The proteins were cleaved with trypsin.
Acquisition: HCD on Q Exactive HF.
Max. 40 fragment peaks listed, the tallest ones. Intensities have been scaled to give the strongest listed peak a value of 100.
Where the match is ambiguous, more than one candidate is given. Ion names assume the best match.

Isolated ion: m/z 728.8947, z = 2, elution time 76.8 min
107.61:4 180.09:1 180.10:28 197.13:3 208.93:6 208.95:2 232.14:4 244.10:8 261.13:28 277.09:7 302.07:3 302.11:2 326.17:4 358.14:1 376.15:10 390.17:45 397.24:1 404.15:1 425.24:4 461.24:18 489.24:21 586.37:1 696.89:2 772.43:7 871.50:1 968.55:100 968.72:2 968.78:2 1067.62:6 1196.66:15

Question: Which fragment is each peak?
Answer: y2 +GR 232.14 | y5 +QLI 586.37 | y7 +GE 772.43 | y8 +V 871.50 | y9 +P 968.55 | y10 +V 1067.62 | y11 +E 1196.66 | b2 +IM[+15.9949] 261.13 | b3 +E 390.17 | b4 +V 489.24 | b2-64 197.13 | b3-64 326.17 | b4-64 425.24 | a4 461.24 | precursor-64(2+) 696.89 | M[+15.9949]E internal 277.09 | M[+15.9949]EV-18 internal 358.14 | M[+15.9949]EV internal 376.15

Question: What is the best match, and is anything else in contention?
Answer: IM[+15.9949]EVPVGEQLIGR, 0.99

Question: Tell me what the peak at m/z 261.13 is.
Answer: mz=261.13; ion=b2; description=the first 2 residues (IM), charge 1+

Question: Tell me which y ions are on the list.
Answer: y2, y5, y7, y8, y9, y10 and y11.

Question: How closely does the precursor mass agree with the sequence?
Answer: m/z (calc) = 728.8951; error = -0.5 ppm.